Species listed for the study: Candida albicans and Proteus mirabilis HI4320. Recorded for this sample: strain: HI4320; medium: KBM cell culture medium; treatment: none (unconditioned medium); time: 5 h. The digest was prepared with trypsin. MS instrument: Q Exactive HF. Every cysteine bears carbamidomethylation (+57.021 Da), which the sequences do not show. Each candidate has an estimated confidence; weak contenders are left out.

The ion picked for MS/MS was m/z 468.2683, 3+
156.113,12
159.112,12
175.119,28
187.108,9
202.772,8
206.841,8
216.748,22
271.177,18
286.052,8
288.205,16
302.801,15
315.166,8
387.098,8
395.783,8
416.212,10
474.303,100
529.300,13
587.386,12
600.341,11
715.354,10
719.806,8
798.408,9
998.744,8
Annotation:
175.119,y1
288.205,y2
474.303,y4
587.386,y5
315.166,b3
416.212,b4
529.300,b5
600.341,b6
715.354,b7
271.177,y2-NH3
798.408,b8-H2O
159.112,int SV-CO
187.108,int SV
Hits:
  KGETLADTISVLR 99%
Mods: none | Precursor mass error: +0.2 ppm | Matched intensity: 71% | Cleavages seen: 9 of 12 | Protein: Aspartate carbamoyltransferase catalytic subunit (pyrB, B4F2M2) | Residues: 85-97 | Species: Proteus mirabilis | Measured neutral mass: 1401.783 Da | Residues the ladder does not order: K1-E3, S10-V11